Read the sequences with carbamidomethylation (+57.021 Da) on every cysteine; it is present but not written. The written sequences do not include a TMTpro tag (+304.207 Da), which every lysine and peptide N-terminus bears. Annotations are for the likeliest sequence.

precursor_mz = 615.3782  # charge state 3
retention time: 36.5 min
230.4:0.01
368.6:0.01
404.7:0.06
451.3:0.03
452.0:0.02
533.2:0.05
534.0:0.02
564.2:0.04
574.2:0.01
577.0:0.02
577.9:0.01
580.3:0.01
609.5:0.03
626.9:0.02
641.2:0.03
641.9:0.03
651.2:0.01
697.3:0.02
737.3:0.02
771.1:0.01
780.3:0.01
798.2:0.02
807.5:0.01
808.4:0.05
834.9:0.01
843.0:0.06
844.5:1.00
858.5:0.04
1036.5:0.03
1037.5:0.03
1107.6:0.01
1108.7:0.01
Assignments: b2^2+ = 404.7, y1 = 451.3, b4^2+ = 533.2, y2 = 564.2, b5^2+ = 577.0, precursor-H2O^3+ = 609.5, b6^2+ = 641.2, b7^2+ = 697.3, b2 = 808.4, y6 = 1036.5
Top candidate: KAPCSQIK
Reliability: secure, 99%
Other contenders: none
Modifications: only the fixed ones | Theoretical neutral mass: 1843.1171 Da | Precursor error: -2.4 ppm | Share of listed intensity explained: 22% | Observed mass: 1843.113 Da | Stretches of unproven order: K1-A2, P3-C4

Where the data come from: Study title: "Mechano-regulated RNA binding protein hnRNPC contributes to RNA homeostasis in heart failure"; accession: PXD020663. In terms of species, the sample is from Homo sapiens. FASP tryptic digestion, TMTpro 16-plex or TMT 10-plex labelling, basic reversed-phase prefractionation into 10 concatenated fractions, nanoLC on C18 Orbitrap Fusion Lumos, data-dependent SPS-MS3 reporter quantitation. Proteins were proteolysed with trypsin. For these measurements the instrument was Orbitrap Fusion Lumos and fragmentation was done by CID. MS2 resolution: low (0.5 m/z tolerance).